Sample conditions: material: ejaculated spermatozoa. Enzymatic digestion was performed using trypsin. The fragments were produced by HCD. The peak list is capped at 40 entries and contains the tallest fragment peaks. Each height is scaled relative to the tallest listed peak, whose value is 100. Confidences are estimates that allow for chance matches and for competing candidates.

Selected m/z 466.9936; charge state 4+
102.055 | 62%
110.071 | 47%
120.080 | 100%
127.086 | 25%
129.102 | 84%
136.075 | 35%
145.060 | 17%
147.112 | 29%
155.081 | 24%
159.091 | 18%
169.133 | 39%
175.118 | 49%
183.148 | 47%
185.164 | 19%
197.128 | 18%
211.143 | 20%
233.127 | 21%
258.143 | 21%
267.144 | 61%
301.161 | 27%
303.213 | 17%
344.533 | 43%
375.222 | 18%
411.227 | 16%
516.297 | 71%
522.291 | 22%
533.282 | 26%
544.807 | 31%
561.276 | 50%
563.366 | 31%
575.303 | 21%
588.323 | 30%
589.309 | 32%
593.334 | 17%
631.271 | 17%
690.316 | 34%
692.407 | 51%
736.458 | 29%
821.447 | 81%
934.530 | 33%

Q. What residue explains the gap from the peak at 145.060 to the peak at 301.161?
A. The difference is 156.101, which corresponds to arginine (R), residue mass 156.101.

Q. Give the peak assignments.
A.
175.118: y1
303.213: y2
563.366: y4
692.407: y5
821.447: y6
411.227: y6 2+
934.530: y7
516.297: y8 2+
344.533: y8 3+
544.807: y9 2+
588.323: y10 2+
145.060: b2
301.161: b3
561.276: b5
690.316: b6
533.282: a5
127.086: GP-CO internal
155.081: GP internal
183.148: PL-CO internal
211.143: PL internal
631.271: PYESGP internal
102.055: immonium E
120.080: immonium F
136.075: immonium Y

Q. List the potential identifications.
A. GSRPYESGPLEEFLKR
Probability: 0.99

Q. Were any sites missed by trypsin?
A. The chain stayed uncut after K15, which makes 1.